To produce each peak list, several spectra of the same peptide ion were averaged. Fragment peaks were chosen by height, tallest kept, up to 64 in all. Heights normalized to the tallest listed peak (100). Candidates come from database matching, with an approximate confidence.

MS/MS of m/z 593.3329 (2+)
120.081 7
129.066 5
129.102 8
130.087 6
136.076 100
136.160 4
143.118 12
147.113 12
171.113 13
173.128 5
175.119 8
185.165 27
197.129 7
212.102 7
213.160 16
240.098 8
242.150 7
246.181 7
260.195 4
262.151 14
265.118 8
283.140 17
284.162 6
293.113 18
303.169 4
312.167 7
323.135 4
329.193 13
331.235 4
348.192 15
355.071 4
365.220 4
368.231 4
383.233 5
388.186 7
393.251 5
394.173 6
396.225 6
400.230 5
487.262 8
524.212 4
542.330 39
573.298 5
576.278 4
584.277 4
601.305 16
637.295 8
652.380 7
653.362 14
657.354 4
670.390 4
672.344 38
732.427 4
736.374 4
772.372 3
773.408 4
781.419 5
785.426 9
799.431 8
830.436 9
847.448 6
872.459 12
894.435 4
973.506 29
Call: LVTSIANSAPGR, probability 99%
Modifications: none; Molecular formula: C50H88N16O17; Monoisotopic mass: 1184.6513 Da; Source protein: NADH-quinone oxidoreductase subunit L (nuoL, P33607); Protein positions: 518-529; Taxon: Escherichia coli; Stretches of unproven order: L1-V2, P10-G11
Peak identities: 175.119 = y(1), 185.165 = a(2), 213.160 = b(2), 312.167 = y(3)-NH3, 329.193 = y(3), 383.233 = b(4)-H2O, 400.230 = y(4), 487.262 = y(5), 584.277 = y(6)-NH3, 601.305 = y(6), 672.344 = y(7), 785.426 = y(8), 872.459 = y(9), 973.506 = y(10)

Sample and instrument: The biological material was derived from Escherichia coli. Fragmentation by HCD.